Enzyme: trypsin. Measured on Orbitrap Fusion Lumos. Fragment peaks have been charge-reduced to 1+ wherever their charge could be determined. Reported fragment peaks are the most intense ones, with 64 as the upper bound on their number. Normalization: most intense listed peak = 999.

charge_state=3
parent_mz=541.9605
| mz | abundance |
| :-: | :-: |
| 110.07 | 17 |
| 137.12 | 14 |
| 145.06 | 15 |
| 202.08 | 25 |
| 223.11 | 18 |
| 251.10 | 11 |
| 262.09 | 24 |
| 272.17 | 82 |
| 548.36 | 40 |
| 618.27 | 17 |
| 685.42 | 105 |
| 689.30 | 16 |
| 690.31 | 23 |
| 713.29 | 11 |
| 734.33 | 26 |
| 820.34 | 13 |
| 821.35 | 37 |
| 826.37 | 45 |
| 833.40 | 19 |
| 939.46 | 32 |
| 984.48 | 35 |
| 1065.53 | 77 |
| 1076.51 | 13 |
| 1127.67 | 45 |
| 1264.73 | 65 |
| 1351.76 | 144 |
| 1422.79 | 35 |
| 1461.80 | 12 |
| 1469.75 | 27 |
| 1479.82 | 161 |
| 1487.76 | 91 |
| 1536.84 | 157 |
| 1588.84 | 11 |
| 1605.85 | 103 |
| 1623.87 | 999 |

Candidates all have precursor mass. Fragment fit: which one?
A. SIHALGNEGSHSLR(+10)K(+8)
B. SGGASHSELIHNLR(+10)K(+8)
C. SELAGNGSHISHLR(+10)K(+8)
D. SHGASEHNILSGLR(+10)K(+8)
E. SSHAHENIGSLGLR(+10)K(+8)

Answer: B

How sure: almost certain, 99%
Peak annotations: 110.07 immonium H | 137.12 y1-H2O | 145.06 b2 | 202.08 b3 | 548.36 y4 | 685.42 y5 | 713.29 b8 | 826.37 b9 | 939.46 b10 | 1076.51 b11 | 1127.67 y9 | 1264.73 y10 | 1351.76 y11 | 1422.79 y12 | 1461.80 y13-H2O | 1469.75 b14 | 1479.82 y13 | 1536.84 y14 | 1623.87 precursor